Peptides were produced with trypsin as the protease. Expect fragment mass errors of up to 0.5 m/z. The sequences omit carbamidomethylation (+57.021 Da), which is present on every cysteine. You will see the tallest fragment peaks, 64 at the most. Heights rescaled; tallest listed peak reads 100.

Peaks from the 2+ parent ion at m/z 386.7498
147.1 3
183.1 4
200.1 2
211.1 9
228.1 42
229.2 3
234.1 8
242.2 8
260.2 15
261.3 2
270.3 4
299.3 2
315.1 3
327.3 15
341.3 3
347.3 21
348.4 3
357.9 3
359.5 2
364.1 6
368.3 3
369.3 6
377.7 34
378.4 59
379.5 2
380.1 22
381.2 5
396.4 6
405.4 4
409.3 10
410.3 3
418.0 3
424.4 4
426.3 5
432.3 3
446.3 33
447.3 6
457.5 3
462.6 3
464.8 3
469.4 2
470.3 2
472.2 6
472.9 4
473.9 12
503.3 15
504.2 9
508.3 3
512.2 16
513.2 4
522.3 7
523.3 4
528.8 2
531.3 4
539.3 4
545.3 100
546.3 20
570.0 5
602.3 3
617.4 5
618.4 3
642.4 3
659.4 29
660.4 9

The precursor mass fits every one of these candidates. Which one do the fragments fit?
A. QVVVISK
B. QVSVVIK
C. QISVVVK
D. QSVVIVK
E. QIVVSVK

A. Count of matched b and y ions: 9 for A, 7 for B, 3 for C, 3 for D and 5 for E.

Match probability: 98%
Explained peaks:
y5+	545.3
b2+	228.1
precursor-H2O++	377.7
y4+	446.3
y3+	347.3
y5+ 13C	546.3
b3+	327.3
b4-NH3+	409.3
b2-NH3+	211.1
y2+	234.1
y4+ 13C	447.3
b4+	426.3
b5+	539.3
y1+	147.1
b4-NH3+ 13C	410.3
a2+	200.1
a3+	299.3